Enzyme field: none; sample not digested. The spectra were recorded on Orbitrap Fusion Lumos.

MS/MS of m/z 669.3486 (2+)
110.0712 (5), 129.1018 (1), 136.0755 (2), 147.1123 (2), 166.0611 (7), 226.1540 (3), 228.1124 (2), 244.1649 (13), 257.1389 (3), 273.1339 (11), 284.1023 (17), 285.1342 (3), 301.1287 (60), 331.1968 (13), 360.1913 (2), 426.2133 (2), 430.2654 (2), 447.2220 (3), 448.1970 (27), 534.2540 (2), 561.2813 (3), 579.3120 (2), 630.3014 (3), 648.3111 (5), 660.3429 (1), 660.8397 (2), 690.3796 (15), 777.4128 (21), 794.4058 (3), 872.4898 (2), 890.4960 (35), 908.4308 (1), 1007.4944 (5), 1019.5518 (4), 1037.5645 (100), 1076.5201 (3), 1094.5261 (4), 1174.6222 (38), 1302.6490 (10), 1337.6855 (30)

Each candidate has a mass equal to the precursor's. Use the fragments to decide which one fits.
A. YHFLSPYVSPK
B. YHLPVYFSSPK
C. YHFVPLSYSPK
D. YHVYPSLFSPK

A, peptide YHFLSPYVSPK. Count of matched b and y ions: 16 for A, 8 for B, 10 for C and 8 for D.

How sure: 99%
Fragment matches:
147.1123	y1 +K
244.1649	y2 +P
331.1968	y3 +S
430.2654	y4 +V
690.3796	y6 +PY
777.4128	y7 +S
890.4960	y8 +L
1037.5645	y9 +F
1174.6222	y10 +H
301.1287	b2 +YH
448.1970	b3 +F
561.2813	b4 +L
648.3111	b5 +S
908.4308	b7 +PY
1007.4944	b8 +V
1094.5261	b9 +S
129.1018	y1-H2O
226.1540	y2-H2O
872.4898	y8-H2O
1019.5518	y9-H2O
630.3014	b5-H2O
1076.5201	b9-H2O
273.1339	a2
660.3429	precursor-H2O++
660.8397	precursor-NH3++
1337.6855	precursor
257.1389	int. HF-CO
285.1342	int. HF
360.1913	int. PYV
447.2220	int. SPYV
110.0712	H immonium
136.0755	Y immonium